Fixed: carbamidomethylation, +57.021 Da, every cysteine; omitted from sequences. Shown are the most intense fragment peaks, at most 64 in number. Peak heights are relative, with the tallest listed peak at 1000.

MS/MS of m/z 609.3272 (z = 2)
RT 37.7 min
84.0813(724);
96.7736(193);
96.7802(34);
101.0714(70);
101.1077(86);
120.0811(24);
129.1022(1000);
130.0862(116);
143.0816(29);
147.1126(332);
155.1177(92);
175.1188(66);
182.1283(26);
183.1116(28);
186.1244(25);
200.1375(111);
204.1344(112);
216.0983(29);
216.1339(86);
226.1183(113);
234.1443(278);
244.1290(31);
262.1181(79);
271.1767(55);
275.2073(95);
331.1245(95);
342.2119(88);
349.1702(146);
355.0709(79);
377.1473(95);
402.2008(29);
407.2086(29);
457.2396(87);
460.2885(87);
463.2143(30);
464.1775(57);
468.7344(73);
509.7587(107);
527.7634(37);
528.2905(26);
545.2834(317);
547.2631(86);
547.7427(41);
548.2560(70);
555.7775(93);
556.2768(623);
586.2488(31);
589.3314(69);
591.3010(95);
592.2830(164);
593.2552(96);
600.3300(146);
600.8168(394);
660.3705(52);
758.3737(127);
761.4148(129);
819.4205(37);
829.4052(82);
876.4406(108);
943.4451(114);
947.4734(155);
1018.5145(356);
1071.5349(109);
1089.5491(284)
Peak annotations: 147.11 y1 +K; 275.21 y2 +K; 460.29 y4 +AN; 589.33 y5 +E; 660.37 y6 +A; 761.41 y7 +T; 876.44 y8 +D; 947.47 y9 +A; 1018.51 y10 +A; 509.76 y10^2; 1089.55 y11 +A; 545.28 y11^2; 200.14 b2 +KA; 271.18 b3 +A; 342.21 b4 +A; 457.24 b5 +D; 758.37 b8 +TAE; 829.41 b9 +A; 943.45 b10 +N; 1071.53 b11 +K; 129.10 y1-H2O; 130.09 y1-NH3; 182.13 b2-H2O; 183.11 b2-NH3; 463.21 b10-H2O^2; 527.76 b11-NH3^2; 101.11 a1; 600.33 precursor-H2O^2; 600.82 precursor-NH3^2; 143.08 int AA; 84.08 Imm-K-NH3
Proposed peptide: KAAADTAEANKK
ID confidence: almost certain, 99%
Calculated monoisotopic mass: 1216.6412 Da
Share of listed intensity explained: 63%
Bond coverage: 11 of 11
Order taken from the database: none

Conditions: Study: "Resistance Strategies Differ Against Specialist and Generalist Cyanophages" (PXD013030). The sample: organism: Synechococcus; treatment: cyanophage infection. Digestion was done with trypsin. These are HCD spectra acquired on Q Exactive.